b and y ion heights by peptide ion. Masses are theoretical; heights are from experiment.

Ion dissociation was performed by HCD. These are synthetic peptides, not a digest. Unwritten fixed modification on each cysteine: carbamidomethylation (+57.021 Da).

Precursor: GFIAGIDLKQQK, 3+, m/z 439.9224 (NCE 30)
147.113   130 = y1
205.097   281 = b2
275.171   47 = y2
318.181   86 = b3
322.708   134 = y5 2+
380.222   159 = y6 2+
403.230   120 = y3
436.764   134 = y7 2+
465.274   594 = y8 2+
500.793   999 = y9 2+
531.325   199 = y4
557.335   245 = y10 2+
644.409   227 = y5
759.436   530 = y6
872.520   59 = y7
929.541   240 = y8
1000.579   117 = y9

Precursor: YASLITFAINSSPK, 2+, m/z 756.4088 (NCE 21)
147.113   114 = y1
235.108   218 = b2
244.166   132 = y2
322.140   115 = b3
331.198   105 = y3
435.224   239 = b4
532.273   130 = y5
548.308   291 = b5
639.359   107 = y12 2+
645.357   164 = y6
649.356   114 = b6
716.394   250 = y7
863.462   341 = y8
964.510   999 = y9
1077.594   354 = y10
1181.620   63 = b11
1190.678   94 = y11
1277.710   131 = y12

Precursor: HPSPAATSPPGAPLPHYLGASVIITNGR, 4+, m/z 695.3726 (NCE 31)
175.119   64 = y1
232.140   33 = y2
235.119   434 = b2
281.143   42 = b6 2+
322.151   63 = b3
331.666   40 = b7 2+
346.183   132 = y3
447.231   484 = y4
490.241   182 = b5
560.315   574 = y5
561.278   164 = b6
645.027   36 = y19 3+
662.326   130 = b7
673.399   472 = y6
677.378   213 = y20 3+
700.886   42 = y13 2+
749.358   510 = b8
772.468   114 = y7
854.481   263 = y16 2+
859.500   154 = y8
918.510   179 = y18 2+
930.537   75 = y9
960.492   46 = b20 2+
967.036   999 = y19 2+
987.558   409 = y10
1004.008   63 = b21 2+
1015.563   379 = y20 2+
1100.642   224 = y11
1110.084   47 = b23 2+
1263.706   191 = y12
1497.817   170 = y14

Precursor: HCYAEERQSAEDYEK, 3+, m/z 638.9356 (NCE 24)
147.113   386 = y1
276.155   75 = y2
298.097   464 = b2
439.219   307 = y3
461.160   69 = b3
563.262   55 = y9 2+
616.759   80 = b10 2+
627.784   696 = y10 2+
661.240   278 = b5
681.281   146 = b11 2+
692.305   50 = y11 2+
727.823   141 = y12 2+
738.794   922 = b12 2+
809.355   953 = y13 2+
820.326   202 = b13 2+
841.357   50 = y7
884.847   503 = b14 2+
889.370   999 = y14 2+
1074.442   54 = b8

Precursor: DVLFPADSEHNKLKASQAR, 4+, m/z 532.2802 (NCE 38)
175.119   510 = y1
215.103   701 = b2
246.156   37 = y2
328.187   195 = b3
330.693   69 = y6 2+
374.215   34 = y3
451.283   46 = y8 2+
456.916   31 = y12 3+
461.247   223 = y4
475.255   29 = b4
495.259   28 = y13 3+
508.304   91 = y9 2+
518.938   133 = y14 3+
532.279   999 = b14 3+
532.284   999 = y5
551.289   616 = y15 3+
576.833   251 = y10 2+
641.355   129 = y11 2+
643.345   61 = b6
660.379   493 = y6
684.871   353 = y12 2+
733.867   59 = b13 2+
742.384   460 = y13 2+
773.463   300 = y7
777.903   672 = y14 2+
826.429   535 = y15 2+
901.558   165 = y8
1015.601   112 = y9
1152.660   38 = y10

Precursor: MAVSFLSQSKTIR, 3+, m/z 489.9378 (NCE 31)
175.119   484 = y1
203.085   643 = b2
288.203   198 = y2
302.153   176 = b3
389.251   133 = y3
410.238   220 = y7 2+
466.780   365 = y8 2+
540.314   322 = y9 2+
583.830   706 = y10 2+
604.378   256 = y5
633.364   548 = y11 2+
668.883   337 = y12 2+
732.436   328 = y6
819.468   999 = y7
932.552   414 = y8
1166.653   181 = y10

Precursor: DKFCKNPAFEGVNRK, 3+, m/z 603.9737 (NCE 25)
147.113   63 = y1
244.129   302 = b2
287.177   84 = y5 2+
303.214   15 = y2
351.698   67 = y6 2+
391.198   121 = b3
397.187   49 = b6 2+
417.257   92 = y3
425.233   188 = y7 2+
445.713   65 = b7 2+
481.232   597 = b8 2+
509.277   325 = y9 2+
516.325   72 = y4
551.228   108 = b4
554.766   285 = b9 2+
566.299   309 = y10 2+
573.347   594 = y5
619.287   310 = b10 2+
630.346   182 = y11 2+
647.798   74 = b11 2+
679.323   68 = b5
697.332   26 = b12 2+
702.389   495 = y6
710.362   386 = y12 2+
783.896   999 = y13 2+
793.366   102 = b6
832.404   48 = b14 2+
849.458   721 = y7
920.495   40 = y8
961.456   60 = b8
1017.548   74 = y9
1131.591   22 = y10

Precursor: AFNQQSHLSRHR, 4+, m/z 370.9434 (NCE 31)
175.119   682 = y1
219.113   94 = b2
269.156   76 = y6 3+
278.159   180 = y4 2+
312.178   98 = y2
334.701   207 = y5 2+
403.231   394 = y6 2+
446.747   999 = y7 2+
470.576   25 = y11 3+
510.776   838 = y8 2+
574.805   538 = y9 2+
631.827   360 = y10 2+